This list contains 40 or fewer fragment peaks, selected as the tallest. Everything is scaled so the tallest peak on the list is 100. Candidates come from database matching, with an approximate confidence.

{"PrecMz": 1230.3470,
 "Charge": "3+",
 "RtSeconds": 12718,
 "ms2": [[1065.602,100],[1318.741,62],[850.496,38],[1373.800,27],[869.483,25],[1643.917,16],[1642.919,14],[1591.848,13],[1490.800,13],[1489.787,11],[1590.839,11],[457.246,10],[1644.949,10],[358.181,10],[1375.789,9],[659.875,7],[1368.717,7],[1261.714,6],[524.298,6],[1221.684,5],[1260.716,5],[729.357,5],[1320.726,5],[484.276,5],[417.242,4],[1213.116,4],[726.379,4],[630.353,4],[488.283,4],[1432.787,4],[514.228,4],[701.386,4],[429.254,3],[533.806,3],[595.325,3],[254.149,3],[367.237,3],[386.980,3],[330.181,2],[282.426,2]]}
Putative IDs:
* LGPVSPSLVPAEILPTAPM(ox)LVTGNPGVPVPAAAAAAAQK (confidence 0.90)
Mods: oxidation on M19; Molecular formula: C167H278N42O49S; Theoretical neutral mass: 3688.0274 Da; Intensity explained: 83%; Bonds covered: 16 of 38; Protein match: Muscleblind-like protein 1 (MBNL1, Q9NR56); Residues: 137-175; Measured neutral mass: 3688.019 Da; Residues the ladder does not order: L1-V4, S5-V9, P10-I13, P15-A17, P18-V21, G26-V27, P28-V29, P30-A31, A36-K39
Explained peaks: 254.149 = int. GPV; 367.237 = b4+; 417.242 = y4+; 457.246 = int. PM(ox)LV; 488.283 = y5+; 514.228 = int. PTAPM(ox); 630.353 = y7+; 659.875 = y15++; 701.386 = y8+; 850.496 = b9+; 869.483 = y10+; 1065.602 = y12+; 1221.684 = y14+; 1260.716 = b13+; 1261.714 = b13+ 13C; 1318.741 = y15+; 1373.800 = b14+; 1432.787 = y16+; 1489.787 = y17+; 1490.800 = y17+ 13C; 1590.839 = y18+; 1591.848 = y18+ 13C; 1642.919 = b17+; 1643.917 = b17+ 13C

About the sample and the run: The specimen is from Homo sapiens. Experimental condition: strain: K562; treatment: none (nuclear proteome); extract: nuclear extract, FASP digest; method: label-free, SAX fractionation; fraction: SAX pH 4. Fragmentation was done with HCD.